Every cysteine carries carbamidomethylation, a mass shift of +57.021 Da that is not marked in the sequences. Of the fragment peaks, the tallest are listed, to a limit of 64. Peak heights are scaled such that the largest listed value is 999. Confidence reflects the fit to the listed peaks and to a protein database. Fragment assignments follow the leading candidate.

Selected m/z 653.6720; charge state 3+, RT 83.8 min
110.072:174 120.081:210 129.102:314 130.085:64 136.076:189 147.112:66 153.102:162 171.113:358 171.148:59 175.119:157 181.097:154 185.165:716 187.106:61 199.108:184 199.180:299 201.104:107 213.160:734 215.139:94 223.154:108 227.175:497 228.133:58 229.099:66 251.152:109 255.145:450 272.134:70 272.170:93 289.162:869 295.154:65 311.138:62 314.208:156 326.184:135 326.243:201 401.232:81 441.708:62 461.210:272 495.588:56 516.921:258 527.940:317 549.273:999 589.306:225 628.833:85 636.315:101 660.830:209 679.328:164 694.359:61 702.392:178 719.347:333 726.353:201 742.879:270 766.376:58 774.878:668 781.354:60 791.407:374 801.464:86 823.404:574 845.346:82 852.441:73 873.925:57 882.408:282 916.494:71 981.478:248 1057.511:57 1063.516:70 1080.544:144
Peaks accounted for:
- 175.119: y1 +R
- 289.162: y2 +N
- 461.210: y4 +GD
- 589.306: y5 +K
- 295.154: y5++
- 702.392: y6 +L
- 801.464: y7 +V
- 401.232: y7++
- 916.494: y8 +D
- 1063.516: y9 +M[Oxidation]
- 660.830: y12++ +GTV
- 726.353: y13++ +M
- 774.878: y14++ +P
- 823.404: y15++ +P
- 549.273: y15+++
- 873.925: y16++ +T
- 213.160: b2 +VL
- 314.208: b3 +T
- 272.134: y2-NH3
- 628.833: y12-CH4SO++
- 742.879: y14-CH4SO++
- 791.407: y15-CH4SO++
- 185.165: a2
Proposed peptide: VLTPPMGTVM[Oxidation]DVLKGDNR (secure)
Chemical formula: C83H143N23O27S2
Theoretical neutral mass: 1957.9965 Da
Precursor error: -1.2 ppm
Species: Homo sapiens
Residues whose order the peaks leave open: V1-L2, G7-V9, G15-D16

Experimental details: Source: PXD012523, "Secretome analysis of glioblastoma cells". The sample analysed here came from Homo sapiens. Conditioned medium filtered and concentrated (10 kDa), ethanol-precipitated, trypsin in-solution digest, SPE desalting; 1 µg peptide on nano-RSLC C18 50 cm, 180 min gradient, Q Exactive Plus, DDA top15 HCD. Sample conditions: strain: LN308 glioblastoma cell line; material: conditioned medium (secretome); medium: serum-free DMEM; extract: ethanol-precipitated proteins, tryptic digest. Protein cleavage by trypsin. Peptide fragmentation: HCD.